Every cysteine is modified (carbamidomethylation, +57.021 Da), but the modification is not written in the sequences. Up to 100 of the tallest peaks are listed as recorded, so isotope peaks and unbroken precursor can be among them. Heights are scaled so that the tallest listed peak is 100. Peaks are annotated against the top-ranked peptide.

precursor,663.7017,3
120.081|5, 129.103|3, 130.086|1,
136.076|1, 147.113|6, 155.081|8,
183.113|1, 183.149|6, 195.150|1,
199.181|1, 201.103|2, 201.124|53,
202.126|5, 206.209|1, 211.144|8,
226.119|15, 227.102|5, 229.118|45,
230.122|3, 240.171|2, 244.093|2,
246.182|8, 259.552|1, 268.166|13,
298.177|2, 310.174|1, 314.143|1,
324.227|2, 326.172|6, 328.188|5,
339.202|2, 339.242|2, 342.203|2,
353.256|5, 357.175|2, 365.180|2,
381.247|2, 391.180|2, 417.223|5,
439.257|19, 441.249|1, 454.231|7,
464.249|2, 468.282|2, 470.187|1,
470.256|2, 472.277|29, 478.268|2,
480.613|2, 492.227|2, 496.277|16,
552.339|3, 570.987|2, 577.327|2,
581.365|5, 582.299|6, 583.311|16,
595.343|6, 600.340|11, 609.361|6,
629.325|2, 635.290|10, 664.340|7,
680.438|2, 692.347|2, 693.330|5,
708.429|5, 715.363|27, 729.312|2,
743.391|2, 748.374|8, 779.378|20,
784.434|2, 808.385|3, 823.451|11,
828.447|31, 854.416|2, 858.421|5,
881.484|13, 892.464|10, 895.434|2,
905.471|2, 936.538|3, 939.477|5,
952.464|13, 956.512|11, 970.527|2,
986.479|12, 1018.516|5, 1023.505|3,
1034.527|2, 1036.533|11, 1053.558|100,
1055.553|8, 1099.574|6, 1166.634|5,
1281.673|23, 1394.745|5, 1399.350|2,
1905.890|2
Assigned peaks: 147.113 (y1+), 246.182 (y2+), 472.277 (y4+), 600.340 (y5+), 715.363 (y6+), 828.447 (y7+), 956.512 (y8+), 1053.558 (y9+), 1166.634 (y10+), 1281.673 (y11+), 1394.745 (y12+), 229.118 (b2+), 328.188 (b3+), 595.343 (b6+), 708.429 (b7+), 823.451 (b8+), 936.538 (b9+), 129.103 (y1-H2O+), 130.086 (y1-NH3+), 583.311 (y5-NH3+), 939.477 (y8-NH3+), 1036.533 (y9-NH3+), 310.174 (b3-H2O+), 464.249 (b5-H2O+), 577.327 (b6-H2O+), 201.124 (a2+), 680.438 (a7+), 155.081 (GP internal), 183.149 (PL-CO internal), 211.144 (PL internal), 226.119 (PQ internal), 227.102 (PE internal), 244.093 (DQ internal), 268.166 (GPL internal), 324.227 (PLI internal), 326.172 (DLP internal), 339.202 (LPQ internal), 342.203 (LID internal), 357.175 (QID internal), 381.247 (GPLI internal), 439.257 (PLID internal), 454.231 (DLPQ internal), 470.187 (DQPE internal), 552.339 (PLIDL internal), 202.126 (a2+ 13C), 230.122 (b2+ 13C)
Hits:
* DLVGPLIDLPQIDQPEVK - very high, 99%
Theoretical neutral mass: 1988.0830 Da
Bonds covered: 13 of 17
Protein match: Hrp65 protein-like (LOC113497793, A0A7E5VYF5)
Location: 266-283
Observed mass: 1988.083 Da

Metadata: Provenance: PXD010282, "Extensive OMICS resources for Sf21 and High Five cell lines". Species in the dataset: Spodoptera frugiperda and Trichoplusia ni. Recorded for this sample: strain: High Five; material: cells; extract: tryptic peptides, high pH reversed-phase prefractionated; method: MaxQuant Andromeda peak list, HCD FTMS. Enzymatic digestion was performed using trypsin. Fragment peaks have been charge-reduced to 1+ wherever their charge could be determined.